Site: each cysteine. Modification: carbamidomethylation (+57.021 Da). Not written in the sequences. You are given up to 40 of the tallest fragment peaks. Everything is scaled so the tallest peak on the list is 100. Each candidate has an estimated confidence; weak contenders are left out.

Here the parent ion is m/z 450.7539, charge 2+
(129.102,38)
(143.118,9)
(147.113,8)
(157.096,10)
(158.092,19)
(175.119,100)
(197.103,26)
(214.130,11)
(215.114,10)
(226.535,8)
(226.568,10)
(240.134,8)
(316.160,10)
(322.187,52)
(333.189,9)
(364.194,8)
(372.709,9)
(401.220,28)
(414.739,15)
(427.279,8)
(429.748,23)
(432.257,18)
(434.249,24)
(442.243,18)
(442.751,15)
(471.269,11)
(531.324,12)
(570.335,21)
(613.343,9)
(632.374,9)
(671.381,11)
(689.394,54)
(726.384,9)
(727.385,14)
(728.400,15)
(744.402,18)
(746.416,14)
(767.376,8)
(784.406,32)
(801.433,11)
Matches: {"VGNGEIRR": "probable, 90%"}
Modified residues: none | Calculated monoisotopic mass: 899.4937 Da | Precursor mass error: -0.5 ppm | Protein: Iron-only hydrogenase maturation protein HydG (Ferpe_0289, H9UA87) | Protein positions: 164-171 | Organism: Fervidobacterium pennivorans
Fragment ions:
| m/z | ion |
|---|---|
| 129.102 | a(2) |
| 157.096 | b(2) |
| 158.092 | y(1)-NH3 |
| 175.119 | y(1) |
| 364.194 | y(6)-NH3²⁺ |
| 372.709 | y(6)²⁺ |
| 401.220 | y(7)²⁺ |
| 427.279 | y(3)-NH3 |
| 442.243 | precursor-NH3²⁺ |
| 613.343 | y(5)-NH3 |
| 726.384 | b(7) |
| 727.385 | y(6)-NH3 |
| 744.402 | y(6) |
| 784.406 | y(7)-NH3 |
| 801.433 | y(7) |

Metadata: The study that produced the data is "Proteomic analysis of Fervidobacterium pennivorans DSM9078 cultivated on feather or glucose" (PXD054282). Sample from Fervidobacterium pennivorans DSM 9078. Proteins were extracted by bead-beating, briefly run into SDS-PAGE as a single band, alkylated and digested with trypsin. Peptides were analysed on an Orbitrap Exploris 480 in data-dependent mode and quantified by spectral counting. Conditions of this sample: strain: DSM 9078; genome: CP003260. Protease: trypsin. Instrument of acquisition: Orbitrap Exploris 480.